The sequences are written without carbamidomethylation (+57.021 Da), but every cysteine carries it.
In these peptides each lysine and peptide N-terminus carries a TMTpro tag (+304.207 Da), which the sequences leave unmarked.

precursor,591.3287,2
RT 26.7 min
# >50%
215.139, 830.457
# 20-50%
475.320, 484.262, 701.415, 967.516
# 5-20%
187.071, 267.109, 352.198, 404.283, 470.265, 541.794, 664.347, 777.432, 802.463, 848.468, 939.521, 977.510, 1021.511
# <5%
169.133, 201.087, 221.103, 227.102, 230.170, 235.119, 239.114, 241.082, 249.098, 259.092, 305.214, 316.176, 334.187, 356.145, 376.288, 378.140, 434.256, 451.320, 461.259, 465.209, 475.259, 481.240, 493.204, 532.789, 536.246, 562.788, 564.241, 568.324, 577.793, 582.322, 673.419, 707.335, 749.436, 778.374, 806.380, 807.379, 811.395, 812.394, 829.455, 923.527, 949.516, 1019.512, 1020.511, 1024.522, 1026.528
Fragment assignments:
  215.139 y2
  352.198 y3
  481.240 y4
  707.335 y6
  778.374 y7
  404.283 b1
  475.320 b2
  701.415 b4
  830.457 b5
  967.516 b6
  484.262 b6²⁺
  532.789 b7²⁺
  334.187 y3-H2O
  475.259 b6-H2O²⁺
  376.288 a1
  673.419 a4
  802.463 a5
  939.521 a6
  582.322 precursor-H2O²⁺
  227.102 int. PE
  235.119 int. HP
  239.114 int. EH-CO
  241.082 int. EE-H2O
  249.098 int. EH-H2O
  259.092 int. EE
  267.109 int. EH
  356.145 int. PEE
  493.204 int. PEEH
  305.214 whole tag
ID: VAPEEHPV
Estimated probability: 99%
Competing matches: nothing close
Chemical formula: C47[13C]7H85N11[15N]2O16
Bonds covered: 6 of 7
Cleavage: one end was not made by the enzyme
Residues whose order the peaks leave open: P3-E4

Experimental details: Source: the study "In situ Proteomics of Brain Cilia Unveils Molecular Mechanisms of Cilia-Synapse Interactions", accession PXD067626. Origin (species): Mus musculus. The proteins were cleaved with trypsin. Fragmentation technique: HCD.